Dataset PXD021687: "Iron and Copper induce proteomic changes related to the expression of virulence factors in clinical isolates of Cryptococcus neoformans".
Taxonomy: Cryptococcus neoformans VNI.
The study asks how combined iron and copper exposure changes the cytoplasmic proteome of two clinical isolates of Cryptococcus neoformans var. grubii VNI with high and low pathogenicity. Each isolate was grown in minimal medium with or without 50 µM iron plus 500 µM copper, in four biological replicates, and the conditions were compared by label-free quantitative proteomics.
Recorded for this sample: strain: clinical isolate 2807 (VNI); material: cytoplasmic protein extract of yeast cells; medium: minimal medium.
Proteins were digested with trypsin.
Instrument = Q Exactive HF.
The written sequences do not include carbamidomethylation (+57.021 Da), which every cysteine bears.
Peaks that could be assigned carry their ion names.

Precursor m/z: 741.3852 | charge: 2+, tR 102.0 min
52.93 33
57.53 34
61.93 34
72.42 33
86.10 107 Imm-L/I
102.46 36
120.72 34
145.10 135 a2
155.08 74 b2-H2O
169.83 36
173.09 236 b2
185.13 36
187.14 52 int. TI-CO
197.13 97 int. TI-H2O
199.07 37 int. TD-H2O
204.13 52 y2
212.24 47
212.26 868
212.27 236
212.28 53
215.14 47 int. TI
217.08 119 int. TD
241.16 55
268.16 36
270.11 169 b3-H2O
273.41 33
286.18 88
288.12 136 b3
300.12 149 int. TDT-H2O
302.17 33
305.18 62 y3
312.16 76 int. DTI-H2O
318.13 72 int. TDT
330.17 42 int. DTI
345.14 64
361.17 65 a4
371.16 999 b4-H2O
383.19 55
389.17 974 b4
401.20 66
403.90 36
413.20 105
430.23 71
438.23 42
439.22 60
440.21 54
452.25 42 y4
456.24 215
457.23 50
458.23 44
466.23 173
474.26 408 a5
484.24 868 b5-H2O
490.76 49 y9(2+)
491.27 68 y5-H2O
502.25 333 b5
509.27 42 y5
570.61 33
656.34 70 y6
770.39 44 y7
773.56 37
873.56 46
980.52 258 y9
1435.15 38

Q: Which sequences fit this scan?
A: ATDTIPLNFGFTGK (very high)